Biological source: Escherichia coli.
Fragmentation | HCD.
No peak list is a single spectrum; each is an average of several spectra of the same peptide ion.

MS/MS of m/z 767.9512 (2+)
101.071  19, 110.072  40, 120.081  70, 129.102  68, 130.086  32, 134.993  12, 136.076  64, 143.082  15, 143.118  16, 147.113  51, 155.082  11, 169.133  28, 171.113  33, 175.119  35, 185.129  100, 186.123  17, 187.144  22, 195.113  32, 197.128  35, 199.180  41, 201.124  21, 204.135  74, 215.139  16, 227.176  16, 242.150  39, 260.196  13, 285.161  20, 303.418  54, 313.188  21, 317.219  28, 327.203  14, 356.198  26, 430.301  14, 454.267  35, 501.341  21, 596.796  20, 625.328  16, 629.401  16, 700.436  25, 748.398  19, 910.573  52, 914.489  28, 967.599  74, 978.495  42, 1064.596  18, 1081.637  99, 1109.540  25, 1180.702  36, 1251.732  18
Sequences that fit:
#1 [Acetyl]-AVAAVNGPIAQALIGK, probability 99%
Theoretical neutral mass: 1533.8879 Da; Intensity explained: 65%; Backbone bonds with an ion: 12 of 15; Taxon: Escherichia coli; Order not shown by the fragments: A1-A3, P8-I9
Peak annotations:
- 101.071: imm Q
- 129.102: y1-H2O
- 130.086: y1-NH3
- 143.082: int(AA)
- 143.118: int(VA-CO)
- 147.113: y1
- 155.082: int(GP)
- 171.113: int(VA)
- 185.129: a2
- 186.123: y2-H2O
- 195.113: b2-H2O
- 199.180: int(LI-CO)
- 204.135: y2
- 227.176: int(LI)
- 242.150: int(VAA)
- 313.188: int(IAQ)
- 317.219: y3
- 356.198: int(AAVN)
- 430.301: y4
- 454.267: b5
- 501.341: y5
- 625.328: b7
- 629.401: y6
- 700.436: y7
- 910.573: y9
- 967.599: y10
- 1064.596: y11-NH3
- 1081.637: y11
- 1180.702: y12
- 1251.732: y13